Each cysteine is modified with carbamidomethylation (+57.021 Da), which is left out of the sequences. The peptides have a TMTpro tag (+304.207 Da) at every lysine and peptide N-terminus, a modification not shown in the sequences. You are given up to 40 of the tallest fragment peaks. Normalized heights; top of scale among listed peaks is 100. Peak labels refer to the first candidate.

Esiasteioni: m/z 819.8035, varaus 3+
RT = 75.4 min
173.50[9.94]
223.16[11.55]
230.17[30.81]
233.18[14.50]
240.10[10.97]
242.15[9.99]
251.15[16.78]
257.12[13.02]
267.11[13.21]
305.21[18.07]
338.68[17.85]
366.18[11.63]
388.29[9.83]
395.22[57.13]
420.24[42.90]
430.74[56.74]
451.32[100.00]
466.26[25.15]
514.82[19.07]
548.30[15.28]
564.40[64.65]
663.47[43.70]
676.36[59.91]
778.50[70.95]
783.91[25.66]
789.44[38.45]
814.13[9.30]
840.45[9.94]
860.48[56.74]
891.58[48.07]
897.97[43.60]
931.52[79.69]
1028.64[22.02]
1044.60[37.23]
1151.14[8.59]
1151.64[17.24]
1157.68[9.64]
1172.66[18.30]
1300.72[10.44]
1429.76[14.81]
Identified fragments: y1 +K (451.32), y2 +I (564.40), y3 +V (663.47), y4 +D (778.50), y5 +L (891.58), y6 +H (1028.64), y6^2+ (514.82), y7 +E (1157.68), b1 +D (420.24), b2 +Q (548.30), b3 +Q (676.36), b4 +L (789.44), b5 +A (860.48), b6 +A (931.52), b7 +L (1044.60), b8 +Q (1172.66), b9 +Q (1300.72), b10 +E (1429.76), b11^2+ +H (783.91), b12^2+ +L (840.45), b13^2+ +D (897.97), p-17^3+ (814.13), internal HL-28 (223.16), internal QL (242.15), internal HL (251.15), internal QQ (257.12), internal EH (267.11), internal HLD (366.18), cleaved tag (305.21)
Sequence: DQQLAALQQEHLDVIK 99%
PTMs: only the fixed ones
Molecular formula: C96[13C]14H183N25[15N]4O33
Matched intensity: 78%
Bonds covered: 15 of 15
Protein match: Golgin A3 (Golga3, D3ZLD5)
Location: 705-720
Species: Rattus norvegicus
Precursor neutral mass: 2456.389 Da
Order taken from the database: none

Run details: The origin of the sample is Rattus norvegicus. Sample details: material: whole brain. Peptides were generated by digestion with trypsin. Run on Orbitrap Fusion, fragmented with HCD.